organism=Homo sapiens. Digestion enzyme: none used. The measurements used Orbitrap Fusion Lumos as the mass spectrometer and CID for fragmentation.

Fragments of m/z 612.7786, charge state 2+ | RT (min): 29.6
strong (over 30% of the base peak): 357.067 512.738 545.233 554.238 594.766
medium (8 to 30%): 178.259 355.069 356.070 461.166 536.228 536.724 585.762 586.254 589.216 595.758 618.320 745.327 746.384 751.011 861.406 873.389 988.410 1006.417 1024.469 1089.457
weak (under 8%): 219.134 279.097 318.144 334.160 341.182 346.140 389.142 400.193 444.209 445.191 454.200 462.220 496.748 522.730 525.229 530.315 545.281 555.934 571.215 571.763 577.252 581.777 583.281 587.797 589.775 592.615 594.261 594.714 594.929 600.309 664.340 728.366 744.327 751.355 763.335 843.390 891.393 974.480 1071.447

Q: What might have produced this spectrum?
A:
1) EAYDQRQDTV - 99%

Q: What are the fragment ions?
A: 219.13 [y2], 279.10 [internal YD], 334.16 [y3], 346.14 [b3-18], 400.19 [internal DQR], 444.21 [y4-18], 445.19 [y4-17], 461.17 [b4-18], 462.22 [y4], 512.74 [y8^2], 545.23 [b9-18^2], 554.24 [b9^2], 600.31 [y5-18], 618.32 [y5], 728.37 [y6-18], 745.33 [b6-18], 746.38 [y6], 763.34 [b6], 843.39 [y7-18], 861.41 [y7], 873.39 [b7-18], 891.39 [b7], 988.41 [b8-18], 1006.42 [b8], 1024.47 [y8], 1089.46 [b9-18]

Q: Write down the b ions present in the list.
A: b6, b7, b8 and b9.

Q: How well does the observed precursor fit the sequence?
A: The theoretical value, m/z 612.7782, yields a relative error of +0.7 ppm.

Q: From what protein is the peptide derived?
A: Tubulin-folding cofactor B (TBCB, Q99426), residues 112 to 121.

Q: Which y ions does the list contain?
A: y2, y3, y4, y5, y6, y7 and y8.